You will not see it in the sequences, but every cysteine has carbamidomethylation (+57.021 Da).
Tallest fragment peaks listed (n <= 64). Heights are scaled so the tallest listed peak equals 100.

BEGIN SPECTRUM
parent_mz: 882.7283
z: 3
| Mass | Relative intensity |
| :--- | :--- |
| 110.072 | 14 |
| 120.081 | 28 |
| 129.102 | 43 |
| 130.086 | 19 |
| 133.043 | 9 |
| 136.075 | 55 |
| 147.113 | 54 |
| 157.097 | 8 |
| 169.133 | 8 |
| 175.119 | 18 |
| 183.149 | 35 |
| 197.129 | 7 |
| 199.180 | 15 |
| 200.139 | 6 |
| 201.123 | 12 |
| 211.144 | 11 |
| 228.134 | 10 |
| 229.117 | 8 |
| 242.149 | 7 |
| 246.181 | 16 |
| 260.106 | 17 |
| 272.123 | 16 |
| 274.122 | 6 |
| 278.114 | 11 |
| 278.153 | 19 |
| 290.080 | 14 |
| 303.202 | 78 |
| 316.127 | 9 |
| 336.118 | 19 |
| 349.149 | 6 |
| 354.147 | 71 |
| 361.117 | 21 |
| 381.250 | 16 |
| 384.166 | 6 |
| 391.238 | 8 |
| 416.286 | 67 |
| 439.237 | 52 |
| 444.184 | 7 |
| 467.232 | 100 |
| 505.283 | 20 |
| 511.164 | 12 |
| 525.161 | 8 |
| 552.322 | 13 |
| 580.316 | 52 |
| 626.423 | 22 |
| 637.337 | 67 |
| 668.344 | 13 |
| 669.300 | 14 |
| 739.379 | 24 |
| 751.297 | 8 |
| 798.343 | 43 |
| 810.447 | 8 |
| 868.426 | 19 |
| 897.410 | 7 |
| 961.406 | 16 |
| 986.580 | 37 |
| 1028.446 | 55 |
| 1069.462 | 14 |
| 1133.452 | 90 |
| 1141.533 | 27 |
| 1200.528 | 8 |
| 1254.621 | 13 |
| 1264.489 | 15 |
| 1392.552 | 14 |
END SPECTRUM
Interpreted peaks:
b10 1133.452
y8 1028.446
imm Y 136.075
y1 147.113
y1-18 129.102
b7 798.343
y9 1141.533
y6 739.379
int CEA 361.117
y4 505.283
y7 868.426
y1-17 130.086
y2 278.153
int YGD 336.118
b8 961.406
b11 1264.489
b12 1392.552
imm H 110.072
b10-64 1069.462
b6 669.300
y5 668.344
y10 1254.621
imm C(cam) 133.043
y3 391.238
y20^2+ 1200.528
b8-64 897.410
int AYN 349.149
b3 384.166
Assignment: M[Oxidation]VHN[Deamidated]GIEYGDMQLICEAYNLMK
Conf.: very likely, 90%
PTMs: oxidation on M1 and deamidation on N4
Monoisotopic mass: 2645.1634 Da
Precursor error: -0.1 ppm
Cleavages seen: 17 of 21
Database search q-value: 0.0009
Observed mass: 2645.163 Da
Residues whose order the peaks leave open: M1-V2, N4-I6, G9-D10

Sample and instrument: Organisms in this study: Spodoptera frugiperda and Trichoplusia ni. Digestion was done with trypsin. Multiply charged fragments may be listed at their singly charged m/z, since the data were charge-deconvoluted.